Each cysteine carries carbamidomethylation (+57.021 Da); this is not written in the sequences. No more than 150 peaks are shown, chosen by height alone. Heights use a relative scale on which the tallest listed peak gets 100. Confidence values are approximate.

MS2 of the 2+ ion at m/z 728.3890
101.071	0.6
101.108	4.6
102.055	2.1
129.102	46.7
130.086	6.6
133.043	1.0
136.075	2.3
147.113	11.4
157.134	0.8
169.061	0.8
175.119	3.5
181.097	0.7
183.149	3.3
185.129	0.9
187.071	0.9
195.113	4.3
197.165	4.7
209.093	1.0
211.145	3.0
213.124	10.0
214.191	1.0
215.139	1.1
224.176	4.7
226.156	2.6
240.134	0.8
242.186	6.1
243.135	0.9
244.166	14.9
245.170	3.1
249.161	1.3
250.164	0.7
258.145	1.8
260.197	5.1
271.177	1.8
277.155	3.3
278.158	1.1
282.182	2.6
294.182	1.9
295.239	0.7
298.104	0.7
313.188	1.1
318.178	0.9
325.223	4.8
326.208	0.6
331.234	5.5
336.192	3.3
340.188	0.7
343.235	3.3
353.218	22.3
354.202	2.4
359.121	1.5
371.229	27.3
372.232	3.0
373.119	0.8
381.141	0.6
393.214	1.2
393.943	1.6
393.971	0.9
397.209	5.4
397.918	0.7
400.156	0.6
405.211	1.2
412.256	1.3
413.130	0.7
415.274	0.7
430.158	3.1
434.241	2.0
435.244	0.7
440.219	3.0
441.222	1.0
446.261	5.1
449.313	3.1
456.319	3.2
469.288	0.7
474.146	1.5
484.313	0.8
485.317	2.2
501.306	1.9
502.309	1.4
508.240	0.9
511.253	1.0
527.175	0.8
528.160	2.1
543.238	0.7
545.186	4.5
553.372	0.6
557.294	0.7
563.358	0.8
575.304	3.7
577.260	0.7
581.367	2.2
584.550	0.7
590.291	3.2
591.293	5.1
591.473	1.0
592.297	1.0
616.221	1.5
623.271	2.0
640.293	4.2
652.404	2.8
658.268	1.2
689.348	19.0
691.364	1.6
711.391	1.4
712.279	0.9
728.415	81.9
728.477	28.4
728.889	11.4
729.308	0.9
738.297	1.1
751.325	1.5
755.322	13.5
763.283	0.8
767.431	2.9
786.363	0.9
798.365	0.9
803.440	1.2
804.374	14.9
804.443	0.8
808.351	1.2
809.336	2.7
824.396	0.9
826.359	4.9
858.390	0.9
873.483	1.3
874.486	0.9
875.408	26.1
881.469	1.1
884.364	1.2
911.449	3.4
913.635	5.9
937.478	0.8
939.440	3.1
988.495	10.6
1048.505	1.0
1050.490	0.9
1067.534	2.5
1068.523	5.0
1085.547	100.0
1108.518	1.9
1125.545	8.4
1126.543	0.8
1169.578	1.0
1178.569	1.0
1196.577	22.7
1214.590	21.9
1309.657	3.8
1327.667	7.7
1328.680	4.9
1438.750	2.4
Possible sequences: {"KLEPLADNEDALK": 0.99}
Monoisotopic mass: 1454.7617 Da | Share of listed intensity explained: 60% | Order not fixed by the main ion series: none
Matched peaks:
mz,ion
101.108,a1
102.055,imm(E)
129.102,y1-H2O
130.086,y1-NH3
147.113,y1
157.134,internal LA-CO
183.149,internal PL-CO
185.129,internal LA
211.145,internal PL
214.191,a2
215.139,internal LE-CO
224.176,b2-H2O
242.186,b2
243.135,internal LE
260.197,y2
282.182,internal PLA
331.234,y3
340.188,internal LEP
343.235,a3
353.218,b3-H2O
354.202,b3-NH3
359.121,internal DNE
371.229,b3
372.232,b3 isotope
397.209,internal PLAD
430.158,internal ADNE
446.261,y4
474.146,internal DNED
511.253,internal PLADN
553.372,a5
557.294,y5-H2O
563.358,b5-H2O
575.304,y5
581.367,b5
640.293,internal PLADNE
652.404,b6
689.348,y6
767.431,b7
786.363,y7-H2O
804.374,y7
858.390,y8-NH3
875.408,y8
881.469,b8
988.495,y9
1067.534,y10-H2O
1068.523,y10-NH3
1085.547,y10
1108.518,b10-NH3
1125.545,b10
1126.543,b10 isotope
1178.569,b11-H2O
1196.577,b11
1214.590,y11
1309.657,b12
1327.667,y12
1328.680,y12 isotope
Probable second peptide in the scan: EGETYALVGQSGGGK, charge 2, m/z 726.85; its peaks: b2 187.071, y4 318.178, y5 405.211, y7 590.291, y10 873.483

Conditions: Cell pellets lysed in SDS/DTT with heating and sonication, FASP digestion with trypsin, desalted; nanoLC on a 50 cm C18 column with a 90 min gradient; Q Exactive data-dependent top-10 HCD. The protease here was trypsin. Source instrument: Q Exactive.